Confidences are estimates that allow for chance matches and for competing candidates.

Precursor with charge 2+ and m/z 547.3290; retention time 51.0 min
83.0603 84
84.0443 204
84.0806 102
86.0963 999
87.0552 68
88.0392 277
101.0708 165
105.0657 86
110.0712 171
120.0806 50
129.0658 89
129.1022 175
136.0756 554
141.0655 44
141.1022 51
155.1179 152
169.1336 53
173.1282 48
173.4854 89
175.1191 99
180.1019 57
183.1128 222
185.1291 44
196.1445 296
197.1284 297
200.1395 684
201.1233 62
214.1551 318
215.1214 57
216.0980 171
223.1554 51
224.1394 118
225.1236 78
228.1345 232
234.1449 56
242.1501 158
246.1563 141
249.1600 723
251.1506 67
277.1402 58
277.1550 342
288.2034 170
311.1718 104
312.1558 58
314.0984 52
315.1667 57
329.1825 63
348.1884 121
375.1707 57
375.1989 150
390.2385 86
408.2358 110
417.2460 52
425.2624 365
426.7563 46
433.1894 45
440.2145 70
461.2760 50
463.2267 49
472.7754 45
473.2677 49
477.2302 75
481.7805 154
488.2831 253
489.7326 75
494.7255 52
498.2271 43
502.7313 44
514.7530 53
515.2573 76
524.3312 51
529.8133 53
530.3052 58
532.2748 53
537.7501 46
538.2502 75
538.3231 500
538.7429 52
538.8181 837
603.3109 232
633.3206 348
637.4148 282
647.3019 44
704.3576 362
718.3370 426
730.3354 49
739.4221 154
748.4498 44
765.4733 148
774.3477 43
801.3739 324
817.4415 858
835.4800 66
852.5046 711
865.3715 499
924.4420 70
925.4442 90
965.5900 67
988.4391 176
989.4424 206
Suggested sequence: QLSQVLHRL (0.98)
Mods: none; Elemental formula: C48H84N16O13; Precursor error: +2.8 ppm; Intensity explained: 36%; Protein match: Anaphase-promoting complex subunit 2 (ANAPC2, Q9UJX6); Protein's organism: Homo sapiens; Residues whose order the peaks leave open: V5-L6
Peak identities: 84.0443 [Q-NH3 immonium], 86.0963 [L/I immonium], 101.0708 [a1], 110.0712 [H immonium], 214.1551 [a2], 224.1394 [b2-H2O], 225.1236 [b2-NH3], 242.1501 [b2], 288.2034 [y2], 311.1718 [b3-H2O], 312.1558 [b3-NH3], 315.1667 [int. SQV], 329.1825 [b3], 408.2358 [y3-NH3], 425.2624 [y3], 426.7563 [y7(2+)], 440.2145 [b4-NH3], 472.7754 [b8-H2O(2+)], 473.2677 [b8-NH3(2+)], 481.7805 [b8(2+)], 538.3231 [p-H2O(2+)], 538.8181 [p-NH3(2+)], 637.4148 [y5], 748.4498 [y6-NH3], 765.4733 [y6], 835.4800 [y7-NH3], 852.5046 [y7], 965.5900 [y8]
Probably co-isolated: NLM[+15.9949]DDIERA (2+), giving 228.1345 [b2], 246.1563 [y2], 375.1707 [b3], 375.1989 [y3], 488.2831 [y4], 603.3109 [y5], 718.3370 [y6], 865.3715 [y7]

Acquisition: Source organism: Homo sapiens. Sample details: run type: fraction series; strain: SK-N-MC expressing HLA-A*02:01; material: cells; health: Ewing sarcoma; treatment: interferon gamma; dose: 100 IU/mL; time: 24 h; extract: HLA class I peptides (bb7.2 immunoprecipitation); fraction: 2. The peptides went into the measurement without being digested by a protease. Measured on Orbitrap Fusion (HCD).